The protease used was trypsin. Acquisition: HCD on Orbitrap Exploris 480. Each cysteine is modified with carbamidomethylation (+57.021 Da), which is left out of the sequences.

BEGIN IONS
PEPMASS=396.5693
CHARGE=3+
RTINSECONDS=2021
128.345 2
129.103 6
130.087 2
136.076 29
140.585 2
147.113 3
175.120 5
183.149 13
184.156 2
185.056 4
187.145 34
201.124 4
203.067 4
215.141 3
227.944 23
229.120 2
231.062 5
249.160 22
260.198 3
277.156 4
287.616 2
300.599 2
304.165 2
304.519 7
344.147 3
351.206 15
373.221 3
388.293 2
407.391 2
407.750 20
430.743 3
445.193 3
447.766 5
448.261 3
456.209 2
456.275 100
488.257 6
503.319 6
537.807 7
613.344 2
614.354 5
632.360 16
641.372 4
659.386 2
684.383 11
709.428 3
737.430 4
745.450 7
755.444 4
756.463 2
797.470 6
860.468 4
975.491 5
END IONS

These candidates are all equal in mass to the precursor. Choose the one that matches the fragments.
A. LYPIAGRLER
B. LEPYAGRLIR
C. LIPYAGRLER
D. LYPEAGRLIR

A, which is LYPIAGRLER. In terms of matched b and y ions, the counts are 7 for A, 2 for B, 4 for C and 5 for D.

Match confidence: confident
Peak labels:
  456.275 y8(2+)
  136.076 imm(Y)
  249.160 a2
  407.750 y7(2+)
  351.206 y6(2+)
  684.383 y6-NH3
  537.807 y9(2+)
  304.519 y8(3+)
  797.470 y7-NH3
  175.120 y1
  447.766 y8-NH3(2+)
  277.156 b2
  304.165 y2
  613.344 y5-NH3
Likely also present: TIDDLEDKLK [z=3] - y1 147.113, b2 215.141, y2 260.198, y3 388.293, b4 445.193, y4 503.319, y5 632.360, y6 745.450